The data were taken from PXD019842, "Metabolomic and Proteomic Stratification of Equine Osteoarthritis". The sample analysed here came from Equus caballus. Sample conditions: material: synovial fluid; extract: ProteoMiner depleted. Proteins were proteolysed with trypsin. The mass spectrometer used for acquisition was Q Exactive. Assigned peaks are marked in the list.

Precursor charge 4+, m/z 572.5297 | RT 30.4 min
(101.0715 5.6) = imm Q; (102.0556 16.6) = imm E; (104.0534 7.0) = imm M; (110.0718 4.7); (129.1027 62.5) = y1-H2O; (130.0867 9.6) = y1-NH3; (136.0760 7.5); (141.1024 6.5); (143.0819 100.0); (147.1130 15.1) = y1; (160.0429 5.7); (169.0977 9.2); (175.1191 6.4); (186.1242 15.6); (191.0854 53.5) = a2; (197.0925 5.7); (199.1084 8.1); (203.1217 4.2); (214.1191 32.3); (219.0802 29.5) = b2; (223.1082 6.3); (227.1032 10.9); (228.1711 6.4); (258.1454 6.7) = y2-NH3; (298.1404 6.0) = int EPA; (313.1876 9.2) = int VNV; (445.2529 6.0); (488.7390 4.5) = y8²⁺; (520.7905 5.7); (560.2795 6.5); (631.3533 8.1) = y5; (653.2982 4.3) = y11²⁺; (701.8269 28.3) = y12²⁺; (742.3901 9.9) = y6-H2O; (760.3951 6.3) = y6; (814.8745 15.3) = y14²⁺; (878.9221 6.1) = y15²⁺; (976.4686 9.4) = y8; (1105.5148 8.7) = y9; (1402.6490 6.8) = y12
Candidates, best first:
  SMVNVKPEPAEESEEAREQK: 99%
PTMs: none
Elemental formula: C94H155N27O37S
Intensity explained: 57%
Backbone bonds with an ion: 10 of 19
Protein match: Hsp90 co-chaperone Cdc37 (CDC37, A0A9L0S7L3)
Residues: 214-233